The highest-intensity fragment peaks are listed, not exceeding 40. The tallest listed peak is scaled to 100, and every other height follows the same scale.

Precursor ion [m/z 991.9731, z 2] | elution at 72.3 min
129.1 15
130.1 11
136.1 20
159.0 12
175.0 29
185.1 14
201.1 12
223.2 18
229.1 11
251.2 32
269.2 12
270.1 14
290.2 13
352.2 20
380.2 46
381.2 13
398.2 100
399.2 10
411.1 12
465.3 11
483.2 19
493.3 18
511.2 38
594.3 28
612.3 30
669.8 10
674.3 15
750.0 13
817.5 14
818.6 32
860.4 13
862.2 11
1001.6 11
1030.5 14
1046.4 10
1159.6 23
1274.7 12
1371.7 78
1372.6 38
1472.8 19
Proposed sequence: EMHLTPDEAVWAATAGGAR, very strong, 99%
Mods: none | Formula: C85H131N25O28S | Monoisotopic mass: 1981.9316 Da | Error: +0.0 ppm | Explained intensity: 66% | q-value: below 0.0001 | Protein: Imidazolonepropionase (hutI, A0QRN6) | Location: 322-340 | Measured neutral mass: 1981.932 Da | Residues the ladder does not order: E1-M2, A9-V10, A12-A18
Labelled peaks: immonium W = 159.0 | y1 = 175.0 | y2-NH3 = 229.1 | b3-H2O = 380.2 | b3-H2O+i = 381.2 | b3 = 398.2 | b3+i = 399.2 | a4 = 483.2 | b4-H2O = 493.3 | b4 = 511.2 | b5-H2O = 594.3 | b5 = 612.3 | y8 = 674.3 | y9 = 860.4 | y17²⁺ = 862.2 | y11 = 1030.5 | y12 = 1159.6 | y13 = 1274.7 | y14 = 1371.7 | y14+i = 1372.6 | y15 = 1472.8

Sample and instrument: Species: Mycolicibacterium smegmatis. Recorded for this sample: material: whole cells; medium: Middlebrook 7H9; time: mid-exponential phase (OD600 0.8); genotype: nagA deletion mutant. Digestion protease: trypsin. Source instrument: Orbitrap Fusion. The fragment scans are low resolution (about ±0.5 m/z).